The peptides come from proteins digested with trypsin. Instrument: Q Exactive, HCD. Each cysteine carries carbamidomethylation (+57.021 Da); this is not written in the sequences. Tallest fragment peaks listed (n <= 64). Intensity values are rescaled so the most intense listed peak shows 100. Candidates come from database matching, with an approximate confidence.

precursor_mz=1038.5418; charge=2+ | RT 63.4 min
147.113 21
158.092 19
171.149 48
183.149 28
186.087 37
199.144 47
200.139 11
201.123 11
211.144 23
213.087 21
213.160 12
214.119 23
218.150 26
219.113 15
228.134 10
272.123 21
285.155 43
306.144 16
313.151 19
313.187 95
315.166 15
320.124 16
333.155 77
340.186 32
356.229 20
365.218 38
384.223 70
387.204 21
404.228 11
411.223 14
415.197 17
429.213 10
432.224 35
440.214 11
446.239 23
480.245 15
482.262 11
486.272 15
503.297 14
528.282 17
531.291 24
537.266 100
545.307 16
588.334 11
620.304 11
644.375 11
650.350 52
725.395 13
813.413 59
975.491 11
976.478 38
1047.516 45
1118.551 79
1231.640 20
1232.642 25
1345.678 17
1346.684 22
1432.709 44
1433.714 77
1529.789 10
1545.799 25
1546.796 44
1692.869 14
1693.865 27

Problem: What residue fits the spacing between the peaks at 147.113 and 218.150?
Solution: Delta = 71.037; match: alanine (A) (residue mass 71.037).

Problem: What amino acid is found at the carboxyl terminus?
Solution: K = lysine.

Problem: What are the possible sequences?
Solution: VVNAFLSNIAAYYIGDFAK
Certainty: 0.99
Also possible: nothing close

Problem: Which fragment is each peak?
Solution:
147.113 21 y1
158.092 19 internal NA-CO
171.149 48 a2
183.149 28 ?
186.087 37 internal NA
199.144 47 b2
200.139 11 y2-H2O
201.123 11 y2-NH3
211.144 23 ?
213.087 21 ?
213.160 12 ?
214.119 23 internal VN
218.150 26 y2
219.113 15 internal AF
228.134 10 internal NI
272.123 21 ?
285.155 43 internal VNA
306.144 16 internal AAY
313.151 19 ?
313.187 95 b3
315.166 15 internal LSN
320.124 16 internal GDF
333.155 77 internal NAF
340.186 32 ?
356.229 20 a4
365.218 38 y3
384.223 70 b4
387.204 21 ?
404.228 11 ?
411.223 14 ?
415.197 17 ?
429.213 10 ?
432.224 35 internal VNAF
440.214 11 internal YYI
446.239 23 internal NAFL
480.245 15 y4
482.262 11 ?
486.272 15 ?
503.297 14 a5
528.282 17 ?
531.291 24 b5
537.266 100 y5
545.307 16 ?
588.334 11 ?
620.304 11 ?
644.375 11 b6
650.350 52 y6
725.395 13 ?
813.413 59 y7
975.491 11 ?
976.478 38 y8
1047.516 45 y9
1118.551 79 y10
1231.640 20 y11
1232.642 25 y11 M+1
1345.678 17 y12
1346.684 22 y12 M+1
1432.709 44 y13
1433.714 77 y13 M+1
1529.789 10 ?
1545.799 25 y14
1546.796 44 y14 M+1
1692.869 14 y15
1693.865 27 b16-H2O

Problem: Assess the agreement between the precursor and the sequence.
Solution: That is an error of -1.8 ppm, since the calculated m/z is 1038.5437.

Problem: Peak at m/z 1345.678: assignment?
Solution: m/z 1345.678 is identified as y12, representing the last 12 residues (NIAAYYIGDFAK), charge 1+.

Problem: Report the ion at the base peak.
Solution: Assignment for m/z 537.266: y5, i.e. the last 5 residues (GDFAK), charge 1+.

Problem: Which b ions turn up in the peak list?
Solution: b2, b3, b4, b5 and b6.